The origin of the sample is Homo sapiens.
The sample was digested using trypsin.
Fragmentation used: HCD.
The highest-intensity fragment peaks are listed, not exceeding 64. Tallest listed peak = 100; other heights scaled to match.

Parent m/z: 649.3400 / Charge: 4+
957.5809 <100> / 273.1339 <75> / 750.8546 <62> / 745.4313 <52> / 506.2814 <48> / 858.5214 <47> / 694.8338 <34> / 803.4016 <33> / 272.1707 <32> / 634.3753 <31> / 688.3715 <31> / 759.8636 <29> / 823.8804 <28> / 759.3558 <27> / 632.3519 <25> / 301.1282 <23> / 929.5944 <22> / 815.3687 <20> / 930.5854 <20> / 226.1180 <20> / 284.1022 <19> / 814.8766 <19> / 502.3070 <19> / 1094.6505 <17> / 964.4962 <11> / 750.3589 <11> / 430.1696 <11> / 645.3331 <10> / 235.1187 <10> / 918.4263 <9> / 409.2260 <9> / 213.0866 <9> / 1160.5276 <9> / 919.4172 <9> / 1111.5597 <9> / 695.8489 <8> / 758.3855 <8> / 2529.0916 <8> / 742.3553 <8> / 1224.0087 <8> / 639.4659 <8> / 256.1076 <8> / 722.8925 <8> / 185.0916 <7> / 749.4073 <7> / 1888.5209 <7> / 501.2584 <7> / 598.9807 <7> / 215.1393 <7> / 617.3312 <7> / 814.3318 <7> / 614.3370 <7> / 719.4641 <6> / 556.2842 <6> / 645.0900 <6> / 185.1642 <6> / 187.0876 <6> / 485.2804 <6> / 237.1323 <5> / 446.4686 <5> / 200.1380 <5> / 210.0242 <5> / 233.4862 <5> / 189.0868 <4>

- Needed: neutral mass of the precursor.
  The calculation (m/z − 1.00728) × 4 returns 2593.331 Da.

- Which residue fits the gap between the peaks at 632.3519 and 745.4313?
  The peaks are 113.0794 apart, matching leucine or isoleucine (L/I) with residue mass 113.0841.

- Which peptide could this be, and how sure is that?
  FRQLSILVHPDKNQDDADRAQK
Conf.: 99%

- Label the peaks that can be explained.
  957.5809 b8 | 750.8546 y13(2+) | 745.4313 b6 | 858.5214 b7 | 803.4016 y7 | 688.3715 y6 | 632.3519 b5 | 929.5944 a8 | 502.3070 y4 | 1094.6505 b9 | 918.4263 y8 | 1160.5276 y10 | 742.3553 y13-NH3(2+) | 617.3312 y5 | 614.3370 b5-H2O | 645.0900 precursor-NH3(4+) | 485.2804 y4-NH3

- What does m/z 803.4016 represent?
  m/z: 803.4016 | Ion: y7 | Description: the last 7 residues (DADRAQK), charge 1+

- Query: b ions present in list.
  b5, b6, b7, b8 and b9.

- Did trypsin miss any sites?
  3, located after R2, K12 and R19.